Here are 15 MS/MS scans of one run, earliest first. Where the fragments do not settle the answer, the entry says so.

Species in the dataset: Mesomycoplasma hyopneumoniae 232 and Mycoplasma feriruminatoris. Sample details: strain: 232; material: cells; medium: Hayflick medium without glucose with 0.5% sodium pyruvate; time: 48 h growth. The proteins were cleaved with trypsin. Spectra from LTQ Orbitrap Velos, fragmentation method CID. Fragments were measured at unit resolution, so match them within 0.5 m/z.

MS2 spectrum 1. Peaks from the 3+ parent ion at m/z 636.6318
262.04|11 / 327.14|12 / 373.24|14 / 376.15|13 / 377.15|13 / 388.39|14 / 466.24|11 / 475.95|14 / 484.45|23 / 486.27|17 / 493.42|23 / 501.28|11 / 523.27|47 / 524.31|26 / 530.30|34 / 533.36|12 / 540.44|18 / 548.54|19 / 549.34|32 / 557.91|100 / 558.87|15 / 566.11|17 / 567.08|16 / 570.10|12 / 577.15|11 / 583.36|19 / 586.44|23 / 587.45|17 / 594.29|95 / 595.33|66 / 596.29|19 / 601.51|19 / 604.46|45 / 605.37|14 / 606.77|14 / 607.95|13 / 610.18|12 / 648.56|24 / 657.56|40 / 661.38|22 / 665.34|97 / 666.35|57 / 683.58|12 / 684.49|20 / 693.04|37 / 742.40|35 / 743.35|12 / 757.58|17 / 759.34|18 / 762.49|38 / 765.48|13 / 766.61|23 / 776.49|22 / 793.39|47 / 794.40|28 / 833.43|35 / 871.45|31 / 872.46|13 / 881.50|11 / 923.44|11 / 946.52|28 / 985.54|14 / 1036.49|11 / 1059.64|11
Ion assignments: 557.91 is b9++ | 665.34 is y6 | 594.29 is y5 | 523.27 is y4 | 793.39 is y7 | 657.56 is b11++ | 693.04 is b12++ | 742.40 is b6 | 871.45 is b7 | 794.40 is y7 M+1 | 493.42 is b8++ | 766.61 is b13++ | 583.36 is y10++ | 486.27 is b4 | 373.24 is b3 | 985.54 is b8 | 872.46 is b7 M+1 | 376.15 is y3 | 743.35 is b6 M+1 | 262.04 is y2 or y4++ | 1036.49 is y9
Sequence: TDRLQQENEQAAFNDK via the M+1 peak, probability 0.30 / TDRLQQENEQ[Deamidated]AAFNDK, probability 0.20 / TDRLQQENEQAAFN[Deamidated]DK, probability 0.15 / TDRLQQ[Deamidated]ENEQAAFNDK, probability 0.10 / other, probability 0.25
Observed mass: 1906.874 Da (M+1 peak)

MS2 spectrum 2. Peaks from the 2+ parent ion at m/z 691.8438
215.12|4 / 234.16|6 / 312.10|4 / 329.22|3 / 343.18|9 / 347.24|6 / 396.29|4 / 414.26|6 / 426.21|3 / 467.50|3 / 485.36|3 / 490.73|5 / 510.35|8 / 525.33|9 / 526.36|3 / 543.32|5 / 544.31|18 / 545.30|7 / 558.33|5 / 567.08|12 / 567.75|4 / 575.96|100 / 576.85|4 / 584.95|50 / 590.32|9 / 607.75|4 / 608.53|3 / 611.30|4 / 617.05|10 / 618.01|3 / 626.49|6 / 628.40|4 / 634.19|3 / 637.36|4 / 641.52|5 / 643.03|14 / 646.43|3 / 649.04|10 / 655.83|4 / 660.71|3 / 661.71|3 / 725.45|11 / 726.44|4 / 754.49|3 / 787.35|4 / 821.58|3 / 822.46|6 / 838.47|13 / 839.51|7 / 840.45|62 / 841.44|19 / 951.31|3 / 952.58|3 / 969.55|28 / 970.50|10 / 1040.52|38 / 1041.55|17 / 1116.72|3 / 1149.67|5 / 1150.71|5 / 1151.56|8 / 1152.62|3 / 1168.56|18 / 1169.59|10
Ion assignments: 575.96 is y11-H2O++ | 840.45 is y8 | 584.95 is y11++ | 1040.52 is y10 | 969.55 is y9 | 841.44 is y8 M+1 | 1168.56 is y11 | 1041.55 is y10 M+1 | 725.45 is y7 | 970.50 is y9 M+1 | 1169.59 is y11 M+1 | 343.18 is b3 | 525.33 is b5-H2O | 510.35 is y4 | 1151.56 is y11-NH3 | 347.24 is y3 | 822.46 is y8-H2O | 414.26 is b4 | 234.16 is y2 | 543.32 is b5 | 1149.67 is b11 | 611.30 is y5 | 726.44 is y7 M+1 | 215.12 is b2 | 396.29 is b4-H2O | 485.36 is y9++ | 329.22 is y3-H2O | 1152.62 is y11-NH3 M+1 | 754.49 is b8-H2O
Sequence: TIQAEN[Deamidated]GGTYLSK, probability 0.90
Modifications: deamidation on N6
Matched intensity: 70%
Taxon: Mesomycoplasma hyopneumoniae
Observed mass: 1381.673 Da

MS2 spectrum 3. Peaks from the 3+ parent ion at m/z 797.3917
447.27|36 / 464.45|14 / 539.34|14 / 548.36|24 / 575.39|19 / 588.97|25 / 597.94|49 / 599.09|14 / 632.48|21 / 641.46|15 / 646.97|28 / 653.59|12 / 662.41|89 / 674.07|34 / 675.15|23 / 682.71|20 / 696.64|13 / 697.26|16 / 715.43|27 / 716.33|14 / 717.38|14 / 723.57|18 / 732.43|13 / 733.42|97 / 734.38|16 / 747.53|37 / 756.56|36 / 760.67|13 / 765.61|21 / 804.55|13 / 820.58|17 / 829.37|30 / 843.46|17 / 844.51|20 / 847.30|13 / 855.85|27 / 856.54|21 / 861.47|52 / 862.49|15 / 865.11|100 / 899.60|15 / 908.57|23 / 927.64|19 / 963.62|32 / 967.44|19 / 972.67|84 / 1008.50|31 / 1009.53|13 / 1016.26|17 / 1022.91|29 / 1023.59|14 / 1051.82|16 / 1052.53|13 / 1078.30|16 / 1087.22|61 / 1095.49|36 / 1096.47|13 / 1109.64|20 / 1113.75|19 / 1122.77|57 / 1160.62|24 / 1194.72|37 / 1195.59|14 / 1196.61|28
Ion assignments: 865.11 is b16++ | 733.42 is y7 | 662.41 is y6 | 972.67 is b18++ | 1087.22 is b20++ | 1122.77 is b21++ | 861.47 is y8 | 597.94 is b11++ | 1194.72 is b11 | 1095.49 is b10 | 756.56 is b14-H2O++ | 447.27 is y4 | 963.62 is b18-H2O++ | 1008.50 is y9 | 829.37 is b15++ | 1022.91 is b19++ | 1196.61 is y11 | 715.43 is y7-H2O | 588.97 is b11-H2O++ | 548.36 is b10++ | 908.57 is b17++ | 632.48 is b12-H2O++ | 765.61 is b14++ | 1109.64 is y10 | 1113.75 is b21-H2O++ | 575.39 is y5 | 967.44 is b9 | 843.46 is y8-H2O | 820.58 is b15-H2O++ | 734.38 is y7 M+1 | 641.46 is b12++ | 899.60 is b17-H2O++ | 862.49 is y8 M+1 | 1195.59 is b11 M+1 | 716.33 is y7-H2O M+1 | 1009.53 is y9 M+1 | 1096.47 is b10 M+1 | 804.55 is b8
Sequence: RSLSASN[Deamidated]SYQVSTFQASQTQAK, probability 0.90
Modifications: deamidation on N7
Matched intensity: 72%
Taxon: Mesomycoplasma hyopneumoniae
Observed mass: 2389.153 Da

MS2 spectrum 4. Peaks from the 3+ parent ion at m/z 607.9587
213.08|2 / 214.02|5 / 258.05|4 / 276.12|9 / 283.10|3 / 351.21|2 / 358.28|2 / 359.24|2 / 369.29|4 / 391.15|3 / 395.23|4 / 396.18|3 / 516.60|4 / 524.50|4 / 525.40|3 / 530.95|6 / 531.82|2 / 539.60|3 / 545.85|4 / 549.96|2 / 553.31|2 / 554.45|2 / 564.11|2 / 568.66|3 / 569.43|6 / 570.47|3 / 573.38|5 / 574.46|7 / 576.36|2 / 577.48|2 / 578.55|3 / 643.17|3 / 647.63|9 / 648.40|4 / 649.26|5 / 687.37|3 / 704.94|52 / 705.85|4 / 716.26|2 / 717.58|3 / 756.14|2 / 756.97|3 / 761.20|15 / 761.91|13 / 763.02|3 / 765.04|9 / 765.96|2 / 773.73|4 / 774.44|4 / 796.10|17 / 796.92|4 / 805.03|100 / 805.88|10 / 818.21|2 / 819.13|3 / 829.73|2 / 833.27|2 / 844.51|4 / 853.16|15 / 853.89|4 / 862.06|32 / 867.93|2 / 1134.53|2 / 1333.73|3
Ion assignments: 805.03 is y13++ | 704.94 is y11++ | 862.06 is y14++ | 796.10 is y13-H2O++ | 853.16 is y14-H2O++ or y14-NH3++ | 761.20 is y12++ | 765.04 is b13-H2O++ | 647.63 is y10++ | 276.12 is y2 | 574.46 is y9++ | 649.26 is y5 | 214.02 is b2 | 258.05 is y2-H2O | 516.60 is y8++ | 773.73 is b13++ | 283.10 is b3-H2O | 391.15 is y3 | 716.26 is b12++
Sequence: VNSINFDRNIEEN[Deamidated]EK, probability 0.99
Modifications: deamidation on N13
Matched intensity: 65%
Taxon: Mesomycoplasma hyopneumoniae
Observed mass: 1820.854 Da

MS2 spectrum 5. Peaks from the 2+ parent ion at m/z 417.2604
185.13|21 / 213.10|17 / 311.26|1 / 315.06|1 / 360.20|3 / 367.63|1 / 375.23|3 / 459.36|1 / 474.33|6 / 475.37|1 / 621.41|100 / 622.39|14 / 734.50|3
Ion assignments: 621.41 is y5 | 185.13 is a2 | 213.10 is b2 | 622.39 is y5 M+1 | 474.33 is y4 | 360.20 is b3 | 734.50 is y6 | 375.23 is y3 | 459.36 is b4 | 475.37 is y4 M+1
Sequence: VIFVIDK, probability 0.98
Modifications: none
Matched intensity: 98%
Taxon: Bos taurus
Observed mass: 832.506 Da
Peptide ends: one end was not made by the enzyme

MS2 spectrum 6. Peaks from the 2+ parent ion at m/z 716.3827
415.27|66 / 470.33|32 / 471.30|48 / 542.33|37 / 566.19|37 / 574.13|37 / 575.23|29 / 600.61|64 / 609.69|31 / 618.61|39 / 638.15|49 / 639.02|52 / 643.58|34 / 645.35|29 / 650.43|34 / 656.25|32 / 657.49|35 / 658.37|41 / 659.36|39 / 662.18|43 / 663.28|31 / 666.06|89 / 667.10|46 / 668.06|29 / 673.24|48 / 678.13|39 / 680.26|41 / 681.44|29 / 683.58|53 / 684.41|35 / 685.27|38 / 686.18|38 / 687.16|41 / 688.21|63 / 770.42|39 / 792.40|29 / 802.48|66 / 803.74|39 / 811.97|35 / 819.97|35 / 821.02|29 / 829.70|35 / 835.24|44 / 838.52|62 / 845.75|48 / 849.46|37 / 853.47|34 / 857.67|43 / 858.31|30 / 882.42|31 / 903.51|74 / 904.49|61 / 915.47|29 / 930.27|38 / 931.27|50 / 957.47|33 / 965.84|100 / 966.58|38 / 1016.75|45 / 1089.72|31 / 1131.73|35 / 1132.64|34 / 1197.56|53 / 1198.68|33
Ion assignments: 903.51 is y8 | 415.27 is b3 | 802.48 is y7 | 1197.56 is b10 | 1016.75 is y9 | 1131.73 is y10 | 1198.68 is b10 M+1
Sequence: LWDITVEKPDSK via the M+1 peak, probability 0.98
Modifications: none
Matched intensity: 14%
Taxon: Mesomycoplasma hyopneumoniae
Observed mass: 1430.751 Da (M+1 peak)

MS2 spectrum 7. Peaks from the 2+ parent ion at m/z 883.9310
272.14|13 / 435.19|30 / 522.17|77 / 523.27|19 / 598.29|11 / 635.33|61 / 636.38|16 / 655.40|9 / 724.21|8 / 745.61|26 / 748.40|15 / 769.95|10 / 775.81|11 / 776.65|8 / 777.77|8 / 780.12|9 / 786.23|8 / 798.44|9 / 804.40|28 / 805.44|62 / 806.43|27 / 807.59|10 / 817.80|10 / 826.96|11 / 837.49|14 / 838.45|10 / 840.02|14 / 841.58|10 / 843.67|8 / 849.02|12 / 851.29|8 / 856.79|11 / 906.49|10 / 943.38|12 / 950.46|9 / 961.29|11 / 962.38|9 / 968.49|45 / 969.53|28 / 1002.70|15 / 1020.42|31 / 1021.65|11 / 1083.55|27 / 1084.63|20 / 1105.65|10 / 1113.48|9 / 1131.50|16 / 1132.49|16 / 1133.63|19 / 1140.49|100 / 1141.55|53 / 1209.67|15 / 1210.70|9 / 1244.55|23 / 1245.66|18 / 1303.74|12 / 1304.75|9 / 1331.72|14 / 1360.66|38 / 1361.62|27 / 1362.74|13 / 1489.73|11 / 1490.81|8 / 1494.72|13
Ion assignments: 1140.49 is y10 | 522.17 is y4 | 805.44 is y7 | 635.33 is y5 | 1141.55 is y10 M+1 | 968.49 is y8 | 1360.66 is y12 | 435.19 is y3 | 969.53 is y8 M+1 | 1361.62 is y12 M+1 | 806.43 is y7 M+1 | 1083.55 is y9 | 745.61 is y13++ | 1244.55 is b11 | 1084.63 is y9 M+1 | 523.27 is y4 M+1 | 1245.66 is b11 M+1 | 636.38 is y5 M+1 | 1131.50 is b10 | 748.40 is y6 | 1331.72 is b12 | 1494.72 is b13 | 272.14 is y2 | 943.38 is b8-H2O | 1303.74 is y11 | 961.29 is b8 | 1489.73 is y13 | 826.96 is y14++ | 598.29 is a5 | 1304.75 is y11 M+1 | 1113.48 is b10-H2O | 962.38 is b8 M+1 | 950.46 is y8-H2O | 798.44 is b7 | 1490.81 is y13 M+1
Sequence: LYEGYGDYGLISYPR via the M+1 peak, probability 0.99
Modifications: none
Matched intensity: 71%
Taxon: Mesomycoplasma hyopneumoniae
Observed mass: 1765.847 Da (M+1 peak)

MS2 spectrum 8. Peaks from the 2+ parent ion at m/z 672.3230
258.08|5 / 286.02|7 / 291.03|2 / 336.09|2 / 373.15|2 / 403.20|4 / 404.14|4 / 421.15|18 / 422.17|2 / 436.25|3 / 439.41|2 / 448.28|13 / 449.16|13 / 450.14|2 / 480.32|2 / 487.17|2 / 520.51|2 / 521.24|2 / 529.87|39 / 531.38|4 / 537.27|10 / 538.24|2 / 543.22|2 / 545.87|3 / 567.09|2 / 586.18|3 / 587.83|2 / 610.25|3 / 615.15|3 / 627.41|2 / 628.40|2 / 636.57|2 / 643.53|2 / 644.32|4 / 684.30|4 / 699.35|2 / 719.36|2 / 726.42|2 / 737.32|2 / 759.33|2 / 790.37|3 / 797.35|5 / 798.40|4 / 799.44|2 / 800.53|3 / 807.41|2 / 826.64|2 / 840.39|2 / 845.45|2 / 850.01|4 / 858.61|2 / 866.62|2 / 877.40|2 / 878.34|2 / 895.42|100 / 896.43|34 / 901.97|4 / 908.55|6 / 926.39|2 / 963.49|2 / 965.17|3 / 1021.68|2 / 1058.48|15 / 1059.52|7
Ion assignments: 895.42 is y7 | 529.87 is y8++ | 896.43 is y7 M+1 | 421.15 is a4 | 1058.48 is y8 | 448.28 is y7++ | 449.16 is b4 | 537.27 is y4 | 1059.52 is y8 M+1 | 286.02 is b3 | 258.08 is a3 | 684.30 is y5 | 436.25 is y3 | 790.37 is b7-NH3 | 807.41 is b7 | 878.34 is y7-NH3 | 877.40 is y7-H2O | 450.14 is b4 M+1 | 538.24 is y4 M+1
Sequence: N[Deamidated]GIYPNFTFNR, probability 0.98
Modifications: deamidation on N1
Matched intensity: 71%
Taxon: Mesomycoplasma hyopneumoniae
Observed mass: 1342.631 Da

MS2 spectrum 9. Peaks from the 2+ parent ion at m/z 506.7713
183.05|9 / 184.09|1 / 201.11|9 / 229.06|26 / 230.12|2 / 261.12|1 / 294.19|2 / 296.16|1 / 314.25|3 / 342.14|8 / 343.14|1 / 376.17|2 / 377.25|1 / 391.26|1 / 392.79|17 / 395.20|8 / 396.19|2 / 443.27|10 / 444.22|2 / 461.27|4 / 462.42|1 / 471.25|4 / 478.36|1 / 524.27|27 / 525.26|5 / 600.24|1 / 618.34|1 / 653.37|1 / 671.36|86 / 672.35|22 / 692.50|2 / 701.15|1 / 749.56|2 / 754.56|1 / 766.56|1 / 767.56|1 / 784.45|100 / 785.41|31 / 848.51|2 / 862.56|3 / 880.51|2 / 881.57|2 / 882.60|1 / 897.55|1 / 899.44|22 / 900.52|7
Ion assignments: 784.45 is y6 | 671.36 is y5 | 785.41 is y6 M+1 | 524.27 is y4 | 229.06 is b2 | 672.35 is y5 M+1 | 899.44 is y7 | 392.79 is y6++ | 201.11 is a2 | 395.20 is y3 | 342.14 is b3 | 900.52 is y7 M+1 | 525.26 is y4 M+1 | 461.27 is a4 | 471.25 is b4-H2O | 314.25 is a3 | 294.19 is y2 | 396.19 is y3 M+1
Sequence: LDIFETFK, probability 0.99
Modifications: none
Matched intensity: 87%
Taxon: Mesomycoplasma hyopneumoniae
Observed mass: 1011.528 Da
Peptide ends: one end was not made by the enzyme

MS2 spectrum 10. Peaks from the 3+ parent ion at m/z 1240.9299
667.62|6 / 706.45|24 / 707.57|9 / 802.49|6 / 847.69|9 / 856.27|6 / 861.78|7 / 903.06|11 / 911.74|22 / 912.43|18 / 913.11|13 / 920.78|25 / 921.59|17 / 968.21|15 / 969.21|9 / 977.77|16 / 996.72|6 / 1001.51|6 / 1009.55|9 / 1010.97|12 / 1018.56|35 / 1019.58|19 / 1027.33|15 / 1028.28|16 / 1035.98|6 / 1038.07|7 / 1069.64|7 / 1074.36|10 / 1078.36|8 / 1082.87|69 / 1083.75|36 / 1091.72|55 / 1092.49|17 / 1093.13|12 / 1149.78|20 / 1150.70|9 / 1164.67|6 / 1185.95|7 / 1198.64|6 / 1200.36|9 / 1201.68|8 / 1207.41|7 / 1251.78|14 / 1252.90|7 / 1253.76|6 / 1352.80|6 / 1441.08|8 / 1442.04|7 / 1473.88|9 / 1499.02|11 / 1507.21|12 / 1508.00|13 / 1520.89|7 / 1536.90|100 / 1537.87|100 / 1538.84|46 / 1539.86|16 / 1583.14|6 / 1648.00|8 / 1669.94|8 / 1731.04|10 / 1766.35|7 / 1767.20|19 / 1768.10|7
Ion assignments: 1537.87 is y14 M+1 | 1536.90 is y14 | 1018.56 is b9 | 706.45 is y6 | 1149.78 is b10 | 1019.58 is b9 M+1 | 1028.28 is b18++ | 977.77 is b17++ | 1251.78 is y11 | 1507.21 is b27++ | 707.57 is y6 M+1 | 1150.70 is b10 M+1 | 1669.94 is b30++ | 1648.00 is y15-NH3 | 1252.90 is y11 M+1 | 1001.51 is b9-NH3 | 1352.80 is y12
Sequence: ENAHPDRVVMSN[Deamidated]LC[Carbamidomethyl]SEITQPSTPSTFLPDLSFK via the M+2 peak, probability 0.60 / EN[Deamidated]AHPDRVVMSNLC[Carbamidomethyl]SEITQPSTPSTFLPDLSFK via the M+2 peak, probability 0.30 / other, probability 0.10
Taxon: Mesomycoplasma hyopneumoniae
Observed mass: 3719.768 Da (M+2 peak)

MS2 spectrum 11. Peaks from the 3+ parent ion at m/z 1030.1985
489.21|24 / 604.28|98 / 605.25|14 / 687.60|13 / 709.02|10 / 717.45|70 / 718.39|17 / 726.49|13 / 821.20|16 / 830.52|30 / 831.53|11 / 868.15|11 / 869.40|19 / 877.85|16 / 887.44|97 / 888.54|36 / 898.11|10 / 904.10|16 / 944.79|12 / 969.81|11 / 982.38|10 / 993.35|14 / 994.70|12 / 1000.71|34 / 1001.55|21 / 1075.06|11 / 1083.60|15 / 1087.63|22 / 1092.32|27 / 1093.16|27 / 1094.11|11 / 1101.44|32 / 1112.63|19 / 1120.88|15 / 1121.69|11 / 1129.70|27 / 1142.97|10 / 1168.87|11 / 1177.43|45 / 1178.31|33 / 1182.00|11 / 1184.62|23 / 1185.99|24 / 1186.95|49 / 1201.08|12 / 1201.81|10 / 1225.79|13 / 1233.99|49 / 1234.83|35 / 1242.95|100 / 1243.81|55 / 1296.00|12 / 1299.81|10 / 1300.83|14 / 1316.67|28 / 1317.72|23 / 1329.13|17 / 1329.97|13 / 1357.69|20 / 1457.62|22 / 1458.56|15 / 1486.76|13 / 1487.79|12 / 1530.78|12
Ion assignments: 1242.95 is b23++ | 604.28 is y6 | 887.44 is y9 | 717.45 is y7 | 888.54 is y9 M+1 | 1000.71 is y10 | 1101.44 is b20++ | 830.52 is y8 | 1316.67 is y13 | 1129.70 is b21++ | 489.21 is y5 | 1185.99 is b22++ | 1184.62 is y12-NH3 | 1317.72 is y13 M+1 | 1087.63 is y11 | 1001.55 is y10 M+1 | 1112.63 is b10-H2O | 1329.13 is b25++ | 718.39 is y7 M+1 | 605.25 is y6 M+1 | 687.60 is b12++ | 1486.76 is b13 | 1530.78 is y15 | 831.53 is y8 M+1 | 1201.81 is y23++
Sequence: ISEEQVQSTKNEIATLDNSLGLIN[Deamidated]GGSLR via the M+1 peak, probability 0.25 / ISEEQ[Deamidated]VQSTKNEIATLDNSLGLIN[Deamidated]GGSLR, probability 0.25 / ISEEQVQ[Deamidated]STKNEIATLDNSLGLIN[Deamidated]GGSLR, probability 0.20 / ISEEQVQSTKN[Deamidated]EIATLDNSLGLIN[Deamidated]GGSLR, probability 0.15 / other, probability 0.15
Taxon: Mesomycoplasma hyopneumoniae
Observed mass: 3087.574 Da (M+1 peak)

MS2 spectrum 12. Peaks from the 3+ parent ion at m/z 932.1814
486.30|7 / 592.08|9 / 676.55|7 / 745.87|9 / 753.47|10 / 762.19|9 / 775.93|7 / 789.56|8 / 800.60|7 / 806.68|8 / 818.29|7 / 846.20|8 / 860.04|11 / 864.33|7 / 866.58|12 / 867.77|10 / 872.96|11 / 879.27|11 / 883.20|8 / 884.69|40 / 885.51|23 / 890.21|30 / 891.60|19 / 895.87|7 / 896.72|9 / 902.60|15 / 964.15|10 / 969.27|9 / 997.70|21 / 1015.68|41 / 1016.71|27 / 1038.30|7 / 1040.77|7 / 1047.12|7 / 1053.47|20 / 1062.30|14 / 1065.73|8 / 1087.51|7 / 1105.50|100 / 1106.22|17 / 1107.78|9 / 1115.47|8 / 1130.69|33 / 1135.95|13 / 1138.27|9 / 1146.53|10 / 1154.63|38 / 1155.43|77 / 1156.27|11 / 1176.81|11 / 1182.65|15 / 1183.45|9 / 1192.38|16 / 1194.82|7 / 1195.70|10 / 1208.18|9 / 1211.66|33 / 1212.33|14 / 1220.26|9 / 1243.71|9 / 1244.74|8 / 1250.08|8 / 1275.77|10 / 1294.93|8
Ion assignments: 1105.50 is y20++ | 1015.68 is y9 | 884.69 is y16++ | 1154.63 is y21++ | 1130.69 is y10 | 1211.66 is y22++ | 890.21 is b17++ | 1016.71 is y9 M+1 | 997.70 is y18++ or y9-H2O | 1182.65 is b11 | 1275.77 is y23++ | 1243.71 is y11 | 592.08 is b11++ | 806.68 is y15++ | 789.56 is y7 | 1244.74 is y11 M+1 | 800.60 is b8 | 775.93 is b15++ | 486.30 is b5 | 676.55 is y6
Sequence: AN[Deamidated]GEIVSQIIRPTGLIDPEIVIESTK via the M+1 peak, probability 0.85 / other, probability 0.15
Modifications: deamidation on N2
Matched intensity: 46%
Taxon: Mesomycoplasma hyopneumoniae
Observed mass: 2793.522 Da (M+1 peak)

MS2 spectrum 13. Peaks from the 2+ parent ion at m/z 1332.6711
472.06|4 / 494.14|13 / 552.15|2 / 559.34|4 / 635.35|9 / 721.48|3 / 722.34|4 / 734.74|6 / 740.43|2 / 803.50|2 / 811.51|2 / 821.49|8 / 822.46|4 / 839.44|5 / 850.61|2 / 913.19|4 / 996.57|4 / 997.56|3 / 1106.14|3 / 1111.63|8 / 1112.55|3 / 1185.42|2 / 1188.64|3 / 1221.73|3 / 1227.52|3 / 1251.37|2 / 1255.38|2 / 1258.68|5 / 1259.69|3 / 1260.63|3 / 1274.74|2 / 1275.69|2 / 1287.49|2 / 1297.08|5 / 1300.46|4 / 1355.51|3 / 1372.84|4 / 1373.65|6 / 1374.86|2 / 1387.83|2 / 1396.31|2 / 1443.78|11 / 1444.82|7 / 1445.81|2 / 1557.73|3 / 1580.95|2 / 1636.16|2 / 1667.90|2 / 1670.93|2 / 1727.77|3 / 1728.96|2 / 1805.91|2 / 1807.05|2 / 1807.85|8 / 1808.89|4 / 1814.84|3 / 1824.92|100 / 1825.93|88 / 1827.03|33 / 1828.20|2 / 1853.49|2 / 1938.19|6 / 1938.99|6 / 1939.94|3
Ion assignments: 1824.92 is y16 | 1825.93 is y16 M+1 | 494.14 is y4 | 1443.78 is y12 | 1807.85 is y16-NH3 | 821.49 is b8-H2O | 1111.63 is y9 | 1444.82 is y12 M+1 | 1258.68 is y10 | 839.44 is b8 | 913.19 is y16++ | 1372.84 is y11 | 1808.89 is y16-NH3 M+1 | 996.57 is y8 | 722.34 is y12++ | 1106.14 is y20++ | 1259.69 is y10 M+1 | 1112.55 is y9 M+1 | 721.48 is y6 | 1814.84 is b17 | 1387.83 is b14-H2O | 1275.69 is b13-NH3 M+1 | 1274.74 is b13-NH3 | 811.51 is a8 | 1670.93 is y14 | 1667.90 is b16
Sequence: FAAYVSSIPGNIANFDFQNLPYSK via the M+1 peak, probability 0.75 / FAAYVSSIPGNIANFDFQN[Deamidated]LPYSK, probability 0.20
Taxon: Mesomycoplasma hyopneumoniae
Observed mass: 2663.328 Da (M+1 peak)

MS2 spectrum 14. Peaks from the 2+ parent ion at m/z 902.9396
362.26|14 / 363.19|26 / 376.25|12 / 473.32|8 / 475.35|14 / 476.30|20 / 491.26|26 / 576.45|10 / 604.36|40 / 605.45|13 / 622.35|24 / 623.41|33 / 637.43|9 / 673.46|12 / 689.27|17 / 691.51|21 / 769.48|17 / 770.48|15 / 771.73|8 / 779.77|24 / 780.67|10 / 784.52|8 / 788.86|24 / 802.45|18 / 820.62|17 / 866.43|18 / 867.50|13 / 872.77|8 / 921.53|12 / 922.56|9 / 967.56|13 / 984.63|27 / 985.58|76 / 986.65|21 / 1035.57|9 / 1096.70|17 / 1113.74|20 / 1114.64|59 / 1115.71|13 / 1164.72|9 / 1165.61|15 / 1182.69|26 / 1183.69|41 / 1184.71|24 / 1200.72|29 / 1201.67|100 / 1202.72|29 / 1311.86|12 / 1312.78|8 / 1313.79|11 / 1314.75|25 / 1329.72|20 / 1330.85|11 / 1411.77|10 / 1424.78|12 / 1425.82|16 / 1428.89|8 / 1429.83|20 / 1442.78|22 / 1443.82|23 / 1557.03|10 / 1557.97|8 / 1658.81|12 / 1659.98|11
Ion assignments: 1201.67 is y10 | 985.58 is y8 | 1114.64 is y9 | 1183.69 is y10-H2O | 604.36 is b5 | 623.41 is y5 | 1202.72 is y10 M+1 | 1182.69 is b10 | 491.26 is b4 | 363.19 is y3 | 1314.75 is y11 | 1184.71 is y10-H2O M+1 | 1443.82 is b12 M+1 | 1442.78 is b12 | 986.65 is y8 M+1 | 691.51 is b6 | 476.30 is y4 | 1429.83 is y12 | 1329.72 is b11 | 802.45 is b7-H2O | 1425.82 is b12-NH3 | 1165.61 is b10-NH3 | 770.48 is y6 | 1115.71 is y9 M+1 | 967.56 is y8-H2O | 376.25 is b3 | 1658.81 is b14 | 673.46 is b6-H2O | 921.53 is b8 | 1424.78 is b12-H2O | 1330.85 is b11 M+1 | 1659.98 is b14 M+1 | 576.45 is a5 | 1411.77 is y12-H2O | 922.56 is b8 M+1 | 1035.57 is b9 | 473.32 is b4-H2O
Sequence: DLFDLSETNFFLN[Deamidated]TK, probability 0.90
Modifications: deamidation on N13
Matched intensity: 69%
Observed mass: 1803.865 Da

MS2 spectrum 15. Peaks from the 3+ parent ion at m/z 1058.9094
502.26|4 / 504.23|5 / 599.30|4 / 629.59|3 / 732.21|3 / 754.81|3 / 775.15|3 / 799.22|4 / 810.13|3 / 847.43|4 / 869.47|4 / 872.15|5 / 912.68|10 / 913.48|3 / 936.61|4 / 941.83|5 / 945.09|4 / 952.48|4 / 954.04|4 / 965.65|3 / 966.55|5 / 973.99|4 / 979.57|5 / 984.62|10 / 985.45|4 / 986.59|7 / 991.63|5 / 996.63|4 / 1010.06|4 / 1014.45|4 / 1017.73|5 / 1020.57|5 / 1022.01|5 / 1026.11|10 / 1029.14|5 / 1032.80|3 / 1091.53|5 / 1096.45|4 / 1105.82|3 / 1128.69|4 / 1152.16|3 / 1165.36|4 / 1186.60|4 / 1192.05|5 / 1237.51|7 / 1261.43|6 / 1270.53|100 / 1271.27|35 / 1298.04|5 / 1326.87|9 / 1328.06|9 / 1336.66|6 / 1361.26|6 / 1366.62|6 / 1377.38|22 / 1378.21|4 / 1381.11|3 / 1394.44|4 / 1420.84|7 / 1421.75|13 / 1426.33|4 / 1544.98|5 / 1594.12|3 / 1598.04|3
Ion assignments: 1270.53 is y23++ | 1377.38 is y25++ | 912.68 is y25-H2O+++ | 1326.87 is y24++ | 1336.66 is b12 | 504.23 is b5-H2O | 965.65 is y9 | 775.15 is y14++
Sequence: GYLSTLPNTLYITTSLQNDLPLTIIHSGK via the M+1 peak, probability 0.75 / GYLSTLPNTLYITTSLQN[Deamidated]DLPLTIIHSGK, probability 0.10 / other, probability 0.15
Taxon: Mesomycoplasma hyopneumoniae
Observed mass: 3173.706 Da (M+1 peak)